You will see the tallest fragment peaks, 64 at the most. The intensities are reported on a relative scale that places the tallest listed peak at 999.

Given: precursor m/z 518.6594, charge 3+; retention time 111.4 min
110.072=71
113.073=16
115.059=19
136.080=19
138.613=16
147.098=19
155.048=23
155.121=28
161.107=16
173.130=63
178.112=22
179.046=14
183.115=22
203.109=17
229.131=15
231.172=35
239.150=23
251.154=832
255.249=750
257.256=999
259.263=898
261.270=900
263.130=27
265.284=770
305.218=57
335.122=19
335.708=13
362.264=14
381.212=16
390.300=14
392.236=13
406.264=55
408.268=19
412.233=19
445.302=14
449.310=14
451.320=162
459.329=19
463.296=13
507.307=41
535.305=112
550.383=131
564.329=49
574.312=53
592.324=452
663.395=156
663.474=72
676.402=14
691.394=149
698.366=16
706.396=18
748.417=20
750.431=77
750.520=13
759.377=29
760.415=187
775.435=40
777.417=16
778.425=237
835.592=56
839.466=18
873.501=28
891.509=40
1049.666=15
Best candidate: (tmtpro)-TEGVSLLVK(tmtpro)
Certainty: very likely
PTMs: a TMTpro tag on the N-terminus and a TMTpro tag on K9
Error: -7.8 ppm
Backbone bonds with an ion: 8 of 8
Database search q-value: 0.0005
Taxon: Cricetulus griseus
Precursor neutral mass: 1552.956 Da
Peaks accounted for:
592.324,b3
778.425,b5
760.415,b5-H2O
451.320,y1
663.395,a4
691.394,b4
550.383,y2
535.305,b2
750.431,a5
663.474,y3
406.264,b1
574.312,b3-H2O
564.329,a3
507.307,a2
891.509,b6
873.501,b6-H2O

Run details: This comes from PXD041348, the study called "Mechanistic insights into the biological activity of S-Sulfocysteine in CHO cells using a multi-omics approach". organism=Cricetulus griseus. The sample: run type: fraction series; strain: CHO-K1 GS; material: cells; extract: tryptic peptides, high pH reversed-phase fraction; fraction: fraction 3. Proteins were cut into peptides with trypsin. What were the spectra measured on? timsTOF Pro.